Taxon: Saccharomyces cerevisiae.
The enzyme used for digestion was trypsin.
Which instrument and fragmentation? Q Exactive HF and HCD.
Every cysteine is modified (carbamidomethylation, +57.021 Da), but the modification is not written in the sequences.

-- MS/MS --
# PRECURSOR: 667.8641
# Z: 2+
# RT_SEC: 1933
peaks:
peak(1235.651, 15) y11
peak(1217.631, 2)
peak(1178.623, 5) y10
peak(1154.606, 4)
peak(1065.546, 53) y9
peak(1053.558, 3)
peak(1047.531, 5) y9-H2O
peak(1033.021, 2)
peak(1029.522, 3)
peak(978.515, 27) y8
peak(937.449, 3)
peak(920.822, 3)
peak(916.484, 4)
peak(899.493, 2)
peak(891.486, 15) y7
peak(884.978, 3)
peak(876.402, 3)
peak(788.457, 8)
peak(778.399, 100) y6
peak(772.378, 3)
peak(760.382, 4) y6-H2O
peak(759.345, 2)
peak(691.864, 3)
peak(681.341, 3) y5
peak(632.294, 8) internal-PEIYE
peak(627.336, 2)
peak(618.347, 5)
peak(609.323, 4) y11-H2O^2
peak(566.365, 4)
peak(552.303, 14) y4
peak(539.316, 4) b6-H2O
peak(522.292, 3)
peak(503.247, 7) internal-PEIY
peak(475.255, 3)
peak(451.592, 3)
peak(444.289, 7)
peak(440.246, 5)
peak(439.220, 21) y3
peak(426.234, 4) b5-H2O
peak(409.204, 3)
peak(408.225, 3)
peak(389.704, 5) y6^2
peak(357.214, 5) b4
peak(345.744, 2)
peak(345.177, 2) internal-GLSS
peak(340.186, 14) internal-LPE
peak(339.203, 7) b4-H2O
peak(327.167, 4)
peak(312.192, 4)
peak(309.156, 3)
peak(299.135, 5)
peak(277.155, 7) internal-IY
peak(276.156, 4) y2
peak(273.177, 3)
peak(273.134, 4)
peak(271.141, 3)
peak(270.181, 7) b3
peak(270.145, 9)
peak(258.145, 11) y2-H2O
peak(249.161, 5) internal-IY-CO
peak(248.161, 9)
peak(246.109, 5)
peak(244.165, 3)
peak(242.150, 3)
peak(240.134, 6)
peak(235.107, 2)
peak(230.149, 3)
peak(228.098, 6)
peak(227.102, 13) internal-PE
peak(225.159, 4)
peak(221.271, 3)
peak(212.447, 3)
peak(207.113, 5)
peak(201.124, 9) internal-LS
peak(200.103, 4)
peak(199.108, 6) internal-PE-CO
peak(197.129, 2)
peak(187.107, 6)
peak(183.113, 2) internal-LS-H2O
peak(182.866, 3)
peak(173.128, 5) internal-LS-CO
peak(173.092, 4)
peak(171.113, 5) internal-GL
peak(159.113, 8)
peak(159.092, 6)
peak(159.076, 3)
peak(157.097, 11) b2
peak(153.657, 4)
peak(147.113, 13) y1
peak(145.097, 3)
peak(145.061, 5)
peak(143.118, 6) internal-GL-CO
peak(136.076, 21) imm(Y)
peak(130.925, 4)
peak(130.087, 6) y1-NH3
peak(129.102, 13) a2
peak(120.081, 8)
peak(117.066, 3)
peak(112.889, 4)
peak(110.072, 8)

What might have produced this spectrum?
#1 VGLSSLPEIYEK (prob. 99%)

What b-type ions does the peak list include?
b2, b3 and b4.

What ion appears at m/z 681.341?
At m/z 681.341: y5, corresponding to the last 5 residues (EIYEK), charge 1+.

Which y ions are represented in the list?
y1, y2, y3, y4, y5, y6, y7, y8, y9, y10 and y11.